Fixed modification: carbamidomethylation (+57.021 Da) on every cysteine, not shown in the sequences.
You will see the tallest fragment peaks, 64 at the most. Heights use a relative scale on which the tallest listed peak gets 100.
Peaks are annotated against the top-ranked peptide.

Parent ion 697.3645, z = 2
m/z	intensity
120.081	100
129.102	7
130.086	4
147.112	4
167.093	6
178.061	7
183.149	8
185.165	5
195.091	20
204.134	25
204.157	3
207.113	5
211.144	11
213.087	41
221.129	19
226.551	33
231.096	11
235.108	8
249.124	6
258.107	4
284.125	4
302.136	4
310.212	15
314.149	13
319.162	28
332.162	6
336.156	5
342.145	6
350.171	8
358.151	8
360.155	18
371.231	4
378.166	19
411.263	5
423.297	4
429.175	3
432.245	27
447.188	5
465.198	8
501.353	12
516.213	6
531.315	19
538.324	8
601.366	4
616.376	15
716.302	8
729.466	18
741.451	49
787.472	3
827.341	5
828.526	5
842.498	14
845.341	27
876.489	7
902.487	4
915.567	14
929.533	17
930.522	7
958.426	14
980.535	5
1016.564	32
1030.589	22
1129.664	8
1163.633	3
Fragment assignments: 147.11 (y1 +K), 204.13 (y2 +G), 319.16 (y3 +D), 432.25 (y4 +I), 531.32 (y5 +V), 741.45 (y7 +PI), 371.23 (y7²⁺), 842.50 (y8 +T), 929.53 (y9 +S), 1016.56 (y10 +S), 1163.63 (y11 +F), 231.10 (b2 +[Acetyl]-ST), 378.17 (b3 +F), 465.20 (b4 +S), 129.10 (y1-H2O), 130.09 (y1-NH3), 302.14 (y3-NH3), 213.09 (b2-H2O), 360.16 (b3-H2O), 447.19 (b4-H2O), 350.17 (a3), 183.15 (PI-CO internal), 207.11 (FS-CO internal), 211.14 (PI internal), 221.13 (TF-CO internal), 235.11 (FS internal), 249.12 (TF internal), 310.21 (PIV internal), 336.16 (TFS internal), 411.26 (TPIV internal), 423.30 (PIVI internal), 538.32 (PIVID internal), 120.08 (imm. F)
Shortlist: {"[Acetyl]-STFSSTPIVIDGK": "99%"}
Modifications: acetylation on the N-terminus
Formula: C62H100N14O22
Monoisotopic mass: 1392.7137 Da
Error: +0.6 ppm
Bond coverage: 10 of 12
Observed mass: 1392.714 Da
Residues whose order the peaks leave open: S1-T2, P7-I8
Probable co-eluting peptide: GHYTEGAELVDSVLDVVRK, 3+, precursor 696.36. Ions: 358.15 (b3), 501.35 (y4), 616.38 (y5), 716.30 (b7), 729.47 (y6), 828.53 (y7), 845.34 (b8), 915.57 (y8), 958.43 (b9), 1030.59 (y9), 1129.66 (y10)

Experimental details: The biological material was derived from Fomitopsis pinicola. Enzymatic digestion was performed using trypsin. Instrument | Orbitrap Exploris 480.